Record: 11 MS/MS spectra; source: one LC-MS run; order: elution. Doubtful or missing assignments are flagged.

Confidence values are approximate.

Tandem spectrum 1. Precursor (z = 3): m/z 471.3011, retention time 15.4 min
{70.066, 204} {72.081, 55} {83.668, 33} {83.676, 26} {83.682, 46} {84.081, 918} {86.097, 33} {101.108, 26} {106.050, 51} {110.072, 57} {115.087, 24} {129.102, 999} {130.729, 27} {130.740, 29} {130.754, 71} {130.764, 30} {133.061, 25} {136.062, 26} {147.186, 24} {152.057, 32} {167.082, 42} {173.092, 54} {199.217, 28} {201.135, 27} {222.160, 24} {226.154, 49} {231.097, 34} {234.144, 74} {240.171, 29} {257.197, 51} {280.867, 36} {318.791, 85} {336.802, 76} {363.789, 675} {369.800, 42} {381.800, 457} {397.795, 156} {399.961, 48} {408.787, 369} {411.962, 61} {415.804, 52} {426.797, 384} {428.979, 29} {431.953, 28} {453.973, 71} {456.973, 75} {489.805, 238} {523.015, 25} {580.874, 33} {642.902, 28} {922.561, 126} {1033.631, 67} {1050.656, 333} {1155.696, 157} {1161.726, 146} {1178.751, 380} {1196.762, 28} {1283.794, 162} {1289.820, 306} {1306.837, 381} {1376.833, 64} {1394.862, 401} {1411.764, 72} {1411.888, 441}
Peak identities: nothing assigned
ID: no peptide assigned
Measured neutral mass: 1410.881 Da

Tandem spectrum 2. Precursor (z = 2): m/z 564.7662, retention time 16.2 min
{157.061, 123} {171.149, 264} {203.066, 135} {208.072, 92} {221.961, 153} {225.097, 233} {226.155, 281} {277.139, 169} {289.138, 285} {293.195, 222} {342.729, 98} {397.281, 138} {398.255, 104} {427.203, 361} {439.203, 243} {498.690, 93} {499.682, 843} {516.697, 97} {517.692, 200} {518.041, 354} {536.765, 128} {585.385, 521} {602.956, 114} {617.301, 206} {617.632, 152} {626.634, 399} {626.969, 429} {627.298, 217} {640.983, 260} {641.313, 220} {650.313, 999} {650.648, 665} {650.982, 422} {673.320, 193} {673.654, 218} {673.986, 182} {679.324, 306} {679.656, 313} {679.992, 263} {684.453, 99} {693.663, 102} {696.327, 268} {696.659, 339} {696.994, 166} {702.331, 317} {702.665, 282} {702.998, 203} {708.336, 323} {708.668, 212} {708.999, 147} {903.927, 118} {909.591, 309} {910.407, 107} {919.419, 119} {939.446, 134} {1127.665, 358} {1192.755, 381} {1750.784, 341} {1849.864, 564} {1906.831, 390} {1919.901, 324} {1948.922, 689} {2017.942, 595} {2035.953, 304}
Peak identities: nothing assigned
ID: no peptide assigned
Measured neutral mass: 1127.518 Da

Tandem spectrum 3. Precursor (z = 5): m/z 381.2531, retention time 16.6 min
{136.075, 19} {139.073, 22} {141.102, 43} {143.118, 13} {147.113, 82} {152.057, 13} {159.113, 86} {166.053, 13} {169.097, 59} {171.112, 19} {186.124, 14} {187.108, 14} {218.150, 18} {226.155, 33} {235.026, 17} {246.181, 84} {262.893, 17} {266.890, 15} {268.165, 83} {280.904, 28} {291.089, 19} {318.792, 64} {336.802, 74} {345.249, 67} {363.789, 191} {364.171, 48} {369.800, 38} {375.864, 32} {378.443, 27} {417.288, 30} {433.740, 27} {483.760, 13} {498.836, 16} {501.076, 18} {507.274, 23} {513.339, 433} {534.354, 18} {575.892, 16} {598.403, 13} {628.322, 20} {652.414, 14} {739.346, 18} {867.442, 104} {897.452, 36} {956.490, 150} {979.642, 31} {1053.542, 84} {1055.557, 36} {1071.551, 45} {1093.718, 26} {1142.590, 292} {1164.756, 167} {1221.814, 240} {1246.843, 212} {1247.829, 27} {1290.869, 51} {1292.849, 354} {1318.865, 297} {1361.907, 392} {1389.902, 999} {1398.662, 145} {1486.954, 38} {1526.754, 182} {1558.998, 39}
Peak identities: nothing assigned
ID: none found
Measured neutral mass: 1901.229 Da

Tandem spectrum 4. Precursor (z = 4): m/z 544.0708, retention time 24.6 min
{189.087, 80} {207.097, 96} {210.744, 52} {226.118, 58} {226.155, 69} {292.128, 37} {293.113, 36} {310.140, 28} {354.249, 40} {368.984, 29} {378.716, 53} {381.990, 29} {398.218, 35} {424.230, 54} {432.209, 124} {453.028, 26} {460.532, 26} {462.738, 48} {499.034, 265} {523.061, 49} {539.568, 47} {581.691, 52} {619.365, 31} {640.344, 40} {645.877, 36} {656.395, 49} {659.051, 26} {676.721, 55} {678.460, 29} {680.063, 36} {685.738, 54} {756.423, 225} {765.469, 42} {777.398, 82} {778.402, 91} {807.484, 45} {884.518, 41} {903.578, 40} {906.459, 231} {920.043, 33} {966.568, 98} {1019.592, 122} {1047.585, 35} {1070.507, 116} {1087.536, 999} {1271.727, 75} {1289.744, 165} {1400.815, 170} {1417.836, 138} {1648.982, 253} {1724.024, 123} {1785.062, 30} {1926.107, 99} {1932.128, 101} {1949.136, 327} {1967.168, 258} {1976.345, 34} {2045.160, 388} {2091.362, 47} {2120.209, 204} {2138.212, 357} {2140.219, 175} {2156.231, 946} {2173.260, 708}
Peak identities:
y2-H2O: 189.087
y2: 207.097
internal-PKK: 354.249
y7²⁺: 378.716
b4: 424.230
y4: 432.209
precursor-H2O⁴⁺: 539.568
b17³⁺: 656.395
y7: 756.423
y8: 884.518
b11-H2O: 1271.727
b11: 1289.744
b12-NH3: 1400.815
b12: 1417.836
y14: 1648.982
b17: 1967.168
y18: 2045.160
precursor: 2173.260
ID: KASHTPKKWPKKPKVPQST (confidence 0.90)
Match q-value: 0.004
Protein match: Ribosomal L1 domain-containing protein 1 (RSL1D1, O76021)
Measured neutral mass: 2172.254 Da

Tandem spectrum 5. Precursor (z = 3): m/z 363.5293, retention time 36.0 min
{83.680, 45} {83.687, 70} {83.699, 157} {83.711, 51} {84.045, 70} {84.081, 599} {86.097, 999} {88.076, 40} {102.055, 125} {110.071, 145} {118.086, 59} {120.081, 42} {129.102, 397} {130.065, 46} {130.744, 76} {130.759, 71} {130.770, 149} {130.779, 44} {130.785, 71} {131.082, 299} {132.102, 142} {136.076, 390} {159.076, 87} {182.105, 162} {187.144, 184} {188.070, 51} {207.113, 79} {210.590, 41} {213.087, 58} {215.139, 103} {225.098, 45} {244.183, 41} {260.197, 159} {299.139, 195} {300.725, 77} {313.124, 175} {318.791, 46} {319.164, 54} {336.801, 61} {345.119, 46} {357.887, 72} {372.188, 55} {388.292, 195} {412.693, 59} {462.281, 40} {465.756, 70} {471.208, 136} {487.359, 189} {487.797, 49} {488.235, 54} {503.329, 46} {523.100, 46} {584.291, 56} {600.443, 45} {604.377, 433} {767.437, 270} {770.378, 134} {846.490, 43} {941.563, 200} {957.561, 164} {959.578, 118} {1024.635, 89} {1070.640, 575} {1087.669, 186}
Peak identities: nothing assigned
ID: no reliable match
Measured neutral mass: 1087.566 Da

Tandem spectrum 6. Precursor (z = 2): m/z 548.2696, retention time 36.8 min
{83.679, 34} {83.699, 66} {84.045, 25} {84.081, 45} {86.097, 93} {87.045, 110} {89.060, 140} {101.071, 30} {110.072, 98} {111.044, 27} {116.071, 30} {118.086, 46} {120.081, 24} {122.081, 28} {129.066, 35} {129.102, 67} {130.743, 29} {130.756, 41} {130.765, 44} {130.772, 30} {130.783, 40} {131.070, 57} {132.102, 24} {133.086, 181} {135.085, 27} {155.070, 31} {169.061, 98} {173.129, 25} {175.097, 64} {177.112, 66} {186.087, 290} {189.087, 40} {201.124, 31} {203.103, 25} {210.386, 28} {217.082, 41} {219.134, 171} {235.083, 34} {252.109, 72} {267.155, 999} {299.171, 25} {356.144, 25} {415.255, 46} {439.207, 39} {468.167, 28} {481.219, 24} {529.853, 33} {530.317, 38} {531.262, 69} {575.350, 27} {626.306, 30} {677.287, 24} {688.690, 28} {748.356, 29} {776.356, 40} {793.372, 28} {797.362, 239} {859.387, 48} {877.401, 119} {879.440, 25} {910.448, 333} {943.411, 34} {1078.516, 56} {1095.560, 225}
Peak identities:
imm. Q-NH3: 84.045
imm. Q: 101.071
imm. H: 110.072
y1: 118.086
imm. F: 120.081
y2-H2O: 201.124
y2: 219.134
b2-NH3: 235.083
b2: 252.109
b7²⁺: 439.207
b8-NH3²⁺: 481.219
b5: 626.306
b7: 877.401
ID: NHFQVNHTV (confidence 0.60) / ANLSYQEALS (confidence 0.10)
More than one sequence is compatible with the scan.
Measured neutral mass: 1094.525 Da

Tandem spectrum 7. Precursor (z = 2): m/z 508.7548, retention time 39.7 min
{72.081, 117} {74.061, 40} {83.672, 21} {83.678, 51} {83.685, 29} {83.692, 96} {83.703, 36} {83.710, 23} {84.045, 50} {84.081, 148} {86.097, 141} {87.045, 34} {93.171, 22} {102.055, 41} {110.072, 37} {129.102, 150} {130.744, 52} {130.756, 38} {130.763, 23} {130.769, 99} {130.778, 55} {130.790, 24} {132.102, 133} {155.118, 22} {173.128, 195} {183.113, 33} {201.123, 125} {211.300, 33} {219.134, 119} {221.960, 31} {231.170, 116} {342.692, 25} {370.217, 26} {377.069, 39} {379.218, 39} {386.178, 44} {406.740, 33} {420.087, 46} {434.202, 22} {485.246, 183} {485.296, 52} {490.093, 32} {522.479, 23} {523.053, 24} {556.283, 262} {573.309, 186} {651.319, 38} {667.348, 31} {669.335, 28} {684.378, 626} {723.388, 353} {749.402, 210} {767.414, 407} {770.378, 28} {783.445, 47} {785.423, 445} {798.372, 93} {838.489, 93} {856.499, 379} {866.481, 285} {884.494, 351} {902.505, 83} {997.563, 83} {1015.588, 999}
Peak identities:
imm. V: 72.081
imm. E-H2O: 84.045
imm. L/I: 86.097
imm. E: 102.055
y1: 132.102
y2-H2O: 201.123
y2: 219.134
b3: 370.217
b8-H2O²⁺: 434.202
b4: 485.246
b6-H2O: 651.319
b6: 669.335
a7: 770.378
b7: 798.372
ID: NRVDPSESL (confidence 0.80)
Measured neutral mass: 1015.495 Da

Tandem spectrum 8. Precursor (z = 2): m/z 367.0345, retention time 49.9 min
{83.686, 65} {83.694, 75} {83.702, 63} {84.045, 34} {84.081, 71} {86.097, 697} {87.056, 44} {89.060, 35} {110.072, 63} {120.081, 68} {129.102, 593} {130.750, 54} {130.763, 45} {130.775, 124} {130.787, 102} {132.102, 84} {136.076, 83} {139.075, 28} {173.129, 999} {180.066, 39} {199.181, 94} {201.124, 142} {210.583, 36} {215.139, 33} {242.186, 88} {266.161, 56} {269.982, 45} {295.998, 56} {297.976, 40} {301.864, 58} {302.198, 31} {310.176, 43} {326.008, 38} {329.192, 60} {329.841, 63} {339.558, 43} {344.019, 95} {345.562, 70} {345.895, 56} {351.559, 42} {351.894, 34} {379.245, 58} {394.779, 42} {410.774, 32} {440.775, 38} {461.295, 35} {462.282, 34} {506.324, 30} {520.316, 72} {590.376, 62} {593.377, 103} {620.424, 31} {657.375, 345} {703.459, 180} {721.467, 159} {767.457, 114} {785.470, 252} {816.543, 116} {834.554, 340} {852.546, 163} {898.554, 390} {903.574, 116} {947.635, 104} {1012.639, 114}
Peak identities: nothing assigned
ID: none found
Measured neutral mass: 732.054 Da

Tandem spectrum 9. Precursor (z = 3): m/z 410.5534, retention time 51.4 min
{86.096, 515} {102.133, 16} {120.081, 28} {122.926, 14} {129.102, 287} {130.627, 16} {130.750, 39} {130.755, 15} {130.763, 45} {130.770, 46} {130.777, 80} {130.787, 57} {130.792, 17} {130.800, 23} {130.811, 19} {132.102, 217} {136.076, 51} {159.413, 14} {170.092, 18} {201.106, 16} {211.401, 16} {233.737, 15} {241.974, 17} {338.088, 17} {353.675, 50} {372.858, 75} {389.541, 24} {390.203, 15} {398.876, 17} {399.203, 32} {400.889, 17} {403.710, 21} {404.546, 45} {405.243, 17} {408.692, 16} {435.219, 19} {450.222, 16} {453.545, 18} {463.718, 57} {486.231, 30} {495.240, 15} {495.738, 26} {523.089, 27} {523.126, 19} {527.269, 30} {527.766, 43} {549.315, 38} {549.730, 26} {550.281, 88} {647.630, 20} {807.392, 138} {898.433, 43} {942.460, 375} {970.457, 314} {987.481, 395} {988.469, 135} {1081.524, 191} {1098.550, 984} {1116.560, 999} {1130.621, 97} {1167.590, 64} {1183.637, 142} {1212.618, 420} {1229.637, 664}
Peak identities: nothing assigned
ID: no peptide assigned
Measured neutral mass: 1228.638 Da

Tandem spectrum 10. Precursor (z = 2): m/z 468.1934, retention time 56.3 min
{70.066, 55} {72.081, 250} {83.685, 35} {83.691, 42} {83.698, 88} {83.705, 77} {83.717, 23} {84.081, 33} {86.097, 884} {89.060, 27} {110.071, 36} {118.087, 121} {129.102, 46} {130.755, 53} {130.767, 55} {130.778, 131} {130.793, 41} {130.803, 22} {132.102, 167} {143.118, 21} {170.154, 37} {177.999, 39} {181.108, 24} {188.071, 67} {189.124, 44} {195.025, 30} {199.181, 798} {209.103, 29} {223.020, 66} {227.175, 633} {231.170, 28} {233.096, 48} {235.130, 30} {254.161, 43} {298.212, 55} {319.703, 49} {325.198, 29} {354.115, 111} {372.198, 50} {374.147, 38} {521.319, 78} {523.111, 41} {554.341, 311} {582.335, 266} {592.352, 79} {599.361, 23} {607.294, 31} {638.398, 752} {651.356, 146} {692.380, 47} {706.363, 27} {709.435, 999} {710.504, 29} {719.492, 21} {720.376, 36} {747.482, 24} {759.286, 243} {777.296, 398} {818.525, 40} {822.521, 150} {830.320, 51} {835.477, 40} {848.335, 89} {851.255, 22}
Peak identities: nothing assigned
ID: none found
Measured neutral mass: 934.372 Da
Several fragments fit a peptide of similar m/z: LLAPRPVAV/2 at m/z 468.31, with y1 118.087, y2 189.124, b2 227.175, b3 298.212, y6 638.398, y7 709.435, b8 818.525, y8 822.521

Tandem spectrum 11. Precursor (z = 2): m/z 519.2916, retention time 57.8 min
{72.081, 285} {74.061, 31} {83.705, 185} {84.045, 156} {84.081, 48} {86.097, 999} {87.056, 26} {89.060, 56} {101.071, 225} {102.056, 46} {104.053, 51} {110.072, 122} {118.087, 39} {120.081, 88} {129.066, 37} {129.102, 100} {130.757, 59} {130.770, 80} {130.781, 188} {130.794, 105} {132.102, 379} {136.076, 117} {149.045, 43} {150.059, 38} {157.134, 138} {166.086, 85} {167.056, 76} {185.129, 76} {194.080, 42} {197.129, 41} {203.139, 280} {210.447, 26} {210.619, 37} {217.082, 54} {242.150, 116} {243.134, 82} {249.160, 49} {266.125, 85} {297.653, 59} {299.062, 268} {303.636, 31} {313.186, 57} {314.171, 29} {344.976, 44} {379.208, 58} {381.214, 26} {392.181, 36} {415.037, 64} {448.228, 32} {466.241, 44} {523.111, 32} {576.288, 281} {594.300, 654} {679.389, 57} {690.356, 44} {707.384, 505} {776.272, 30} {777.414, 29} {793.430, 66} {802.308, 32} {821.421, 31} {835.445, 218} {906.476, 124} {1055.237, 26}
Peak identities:
imm. Q-NH3: 84.045
imm. L/I: 86.097
imm. Q: 101.071
imm. H: 110.072
y1: 132.102
y2-H2O: 185.129
y2: 203.139
internal-QL: 242.150
b2: 266.125
b5²⁺: 297.653
y3-H2O: 313.186
y3-NH3: 314.171
b3: 379.208
b4-H2O: 448.228
b4: 466.241
b5-H2O: 576.288
b5: 594.300
a6: 679.389
b6-NH3: 690.356
b6: 707.384
b7: 835.445
b8: 906.476
ID: HQLSQLQAL (confidence 0.98)
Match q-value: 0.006
Protein match: TLE family member 5 (TLE5, Q08117)
Measured neutral mass: 1036.569 Da

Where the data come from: Source species: Homo sapiens. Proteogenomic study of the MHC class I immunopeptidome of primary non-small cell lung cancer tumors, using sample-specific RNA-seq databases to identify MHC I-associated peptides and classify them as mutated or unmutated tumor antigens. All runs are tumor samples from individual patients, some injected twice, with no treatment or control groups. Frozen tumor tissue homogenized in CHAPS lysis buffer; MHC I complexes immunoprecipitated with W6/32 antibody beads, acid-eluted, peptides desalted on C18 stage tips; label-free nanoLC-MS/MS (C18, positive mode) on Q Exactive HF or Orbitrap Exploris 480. Peptides analyzed as is, no protease digest.